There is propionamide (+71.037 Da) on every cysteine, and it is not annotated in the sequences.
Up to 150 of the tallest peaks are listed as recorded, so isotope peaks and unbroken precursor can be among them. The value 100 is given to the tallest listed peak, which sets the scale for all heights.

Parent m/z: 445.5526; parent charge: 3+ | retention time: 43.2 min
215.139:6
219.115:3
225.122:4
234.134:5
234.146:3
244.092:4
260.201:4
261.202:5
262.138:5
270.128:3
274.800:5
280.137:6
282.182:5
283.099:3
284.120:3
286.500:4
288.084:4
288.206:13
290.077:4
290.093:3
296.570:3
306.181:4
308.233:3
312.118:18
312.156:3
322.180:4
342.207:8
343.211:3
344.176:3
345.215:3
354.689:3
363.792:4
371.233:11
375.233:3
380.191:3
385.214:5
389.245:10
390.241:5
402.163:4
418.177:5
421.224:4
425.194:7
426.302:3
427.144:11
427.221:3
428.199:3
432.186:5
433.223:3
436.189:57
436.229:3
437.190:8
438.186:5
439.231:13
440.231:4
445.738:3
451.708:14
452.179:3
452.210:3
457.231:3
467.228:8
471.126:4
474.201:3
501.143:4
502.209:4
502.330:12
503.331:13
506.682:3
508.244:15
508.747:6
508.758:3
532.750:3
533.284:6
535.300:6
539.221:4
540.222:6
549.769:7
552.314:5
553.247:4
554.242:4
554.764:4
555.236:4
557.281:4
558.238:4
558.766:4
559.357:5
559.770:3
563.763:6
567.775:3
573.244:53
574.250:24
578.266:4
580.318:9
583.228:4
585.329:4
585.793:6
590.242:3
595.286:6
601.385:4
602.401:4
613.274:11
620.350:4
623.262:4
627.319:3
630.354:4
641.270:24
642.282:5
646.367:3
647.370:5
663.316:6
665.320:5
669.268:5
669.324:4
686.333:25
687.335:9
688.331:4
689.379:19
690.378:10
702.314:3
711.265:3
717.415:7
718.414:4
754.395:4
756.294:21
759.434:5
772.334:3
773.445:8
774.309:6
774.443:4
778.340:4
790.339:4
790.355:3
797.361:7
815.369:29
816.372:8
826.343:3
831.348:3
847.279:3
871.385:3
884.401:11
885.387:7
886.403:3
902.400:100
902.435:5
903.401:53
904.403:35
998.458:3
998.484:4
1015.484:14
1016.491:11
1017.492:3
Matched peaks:
ion	m/z
y2 +DK	262.138
y3 +C	436.189
y4 +H	573.244
y5 +L	686.333
y6 +E	815.369
y7 +S	902.400
y7²⁺	451.708
y8 +L	1015.484
y8²⁺	508.244
y9²⁺ +T	558.766
b2 +FA	219.115
y3-H2O	418.177
y4-H2O	555.236
y6-H2O	797.361
y7-H2O	884.401
y7-NH3	885.387
y8-NH3	998.458
y9-H2O²⁺	549.769
int. TL	215.139
int. ELH	380.191
int. LHC	425.194
int. LHCD	540.222
y3 M+1	437.190
y7²⁺ M+1	452.210
y8²⁺ M+1	508.747
y4 M+1	574.250
y5 M+1	687.335
y6 M+1	816.372
y7 M+1	903.401
y7 M+2	904.403
y8 M+1	1016.491
y8 M+2	1017.492
Top hit: FATLSELHCDK
P(correct): 99%
Alternative assignments: none in contention
PTMs: only the fixed ones
Formula: C58H91N15O19S
Calculated monoisotopic mass: 1333.6336 Da
Precursor mass error: +1.7 ppm
Cleavages seen: 8 of 10
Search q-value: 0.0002
Source protein: Hemoglobin subunit beta (HBB, P68871)
Position in protein: 86-96
Order not shown by the fragments: F1-A2, D10-K11

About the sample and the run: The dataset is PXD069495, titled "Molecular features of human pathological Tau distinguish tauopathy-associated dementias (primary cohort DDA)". Sample: Homo sapiens. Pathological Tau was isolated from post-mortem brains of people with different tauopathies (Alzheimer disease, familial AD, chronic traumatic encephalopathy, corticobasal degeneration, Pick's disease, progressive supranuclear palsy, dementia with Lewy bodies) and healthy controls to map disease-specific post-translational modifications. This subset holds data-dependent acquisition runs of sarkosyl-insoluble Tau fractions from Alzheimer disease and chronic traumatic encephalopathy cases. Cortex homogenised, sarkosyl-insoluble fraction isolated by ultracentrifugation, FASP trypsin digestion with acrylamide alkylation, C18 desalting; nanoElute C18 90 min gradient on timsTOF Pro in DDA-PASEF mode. Sample details: material: cerebral cortex; clinical group: chronic traumatic encephalopathy; extract: sarkosyl-insoluble fraction. Peptides were generated by digestion with trypsin. The data come from timsTOF Pro.